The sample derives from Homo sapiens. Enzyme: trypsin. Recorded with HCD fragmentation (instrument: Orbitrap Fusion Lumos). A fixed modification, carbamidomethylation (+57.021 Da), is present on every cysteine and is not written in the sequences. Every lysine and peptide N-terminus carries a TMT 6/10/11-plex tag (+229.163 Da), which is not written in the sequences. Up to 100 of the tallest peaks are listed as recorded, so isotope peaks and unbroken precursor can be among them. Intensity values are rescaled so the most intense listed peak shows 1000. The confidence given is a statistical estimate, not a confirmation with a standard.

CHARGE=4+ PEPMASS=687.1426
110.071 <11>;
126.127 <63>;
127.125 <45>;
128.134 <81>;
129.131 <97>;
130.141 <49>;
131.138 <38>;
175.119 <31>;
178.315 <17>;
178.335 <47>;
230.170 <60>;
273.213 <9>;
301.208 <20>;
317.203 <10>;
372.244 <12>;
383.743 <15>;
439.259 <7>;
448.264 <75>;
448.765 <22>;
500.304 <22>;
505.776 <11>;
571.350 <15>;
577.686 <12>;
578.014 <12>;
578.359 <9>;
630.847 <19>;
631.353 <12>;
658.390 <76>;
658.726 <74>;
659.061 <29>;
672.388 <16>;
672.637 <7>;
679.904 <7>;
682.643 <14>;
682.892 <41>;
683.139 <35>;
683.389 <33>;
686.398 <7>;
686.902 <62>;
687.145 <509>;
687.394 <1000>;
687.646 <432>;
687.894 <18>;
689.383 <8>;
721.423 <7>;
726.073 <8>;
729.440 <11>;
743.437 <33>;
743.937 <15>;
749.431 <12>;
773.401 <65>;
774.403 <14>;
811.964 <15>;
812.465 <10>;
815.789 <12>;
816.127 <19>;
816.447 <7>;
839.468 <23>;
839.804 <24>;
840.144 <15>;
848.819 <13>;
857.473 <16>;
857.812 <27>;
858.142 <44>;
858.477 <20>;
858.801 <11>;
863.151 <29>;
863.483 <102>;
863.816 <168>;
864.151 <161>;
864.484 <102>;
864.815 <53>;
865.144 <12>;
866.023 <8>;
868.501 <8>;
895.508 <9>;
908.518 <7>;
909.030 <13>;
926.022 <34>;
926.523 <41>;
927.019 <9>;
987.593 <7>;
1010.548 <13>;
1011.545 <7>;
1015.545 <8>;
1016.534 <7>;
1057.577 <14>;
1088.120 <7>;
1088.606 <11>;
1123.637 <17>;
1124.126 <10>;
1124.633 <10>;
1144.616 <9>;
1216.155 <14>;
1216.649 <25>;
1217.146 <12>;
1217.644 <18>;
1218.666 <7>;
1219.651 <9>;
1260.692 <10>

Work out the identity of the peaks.
ion	m/z
y1	175.12
y4^2	383.74
y5	895.51
y5^2	448.26
y6	1010.55
y6^2	505.78
y7	1123.64
y8	1260.69
y8^2	630.85
y10^2	866.02
y10^3	577.69
y12^3	658.39
y14^2	1088.12
y15^3	749.43
y17^3	815.79
b1	301.21
b2	372.24
b3	500.30
b4	571.35
b6	773.40
b10^2	743.44
b11^2	811.96
b12^2	868.50
b13^2	926.02
y5-H2O^2	439.26
a1	273.21
precursor-H2O^4	682.64
precursor-NH3^4	682.89
precursor^4	687.15
imm(H)	110.07
tag ion	230.17
tag reporter	126.13
tag reporter	127.13
tag reporter	128.13
tag reporter	129.13
tag reporter	130.14
tag reporter	131.14
y5^2 13C	448.77
y8^2 13C	631.35
y12^3 13C	658.73
y12^3 13C2	659.06
precursor-NH3^4 13C	683.14
precursor-NH3^4 13C2	683.39
precursor^4 13C	687.39
precursor^4 13C2	687.65
precursor^4 13C3	687.89
b10^2 13C	743.94
b6 13C	774.40
b11^2 13C	812.47
y17^3 13C	816.13
b13^2 13C	926.52
b13^2 13C2	927.02
y6 13C	1011.55
y7 13C	1124.63

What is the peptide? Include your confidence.
1) AAQASDLEKIHLDEKSFR (prob. 99%)

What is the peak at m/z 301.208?
Peak m/z 301.208 -> b1: the first residue (A), charge 1+.

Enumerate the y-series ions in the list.
y1, y4, y5, y6, y7, y8, y10, y12, y14, y15 and y17.

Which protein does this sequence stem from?
Transaldolase (TALDO1, P37837), residues 278 to 295.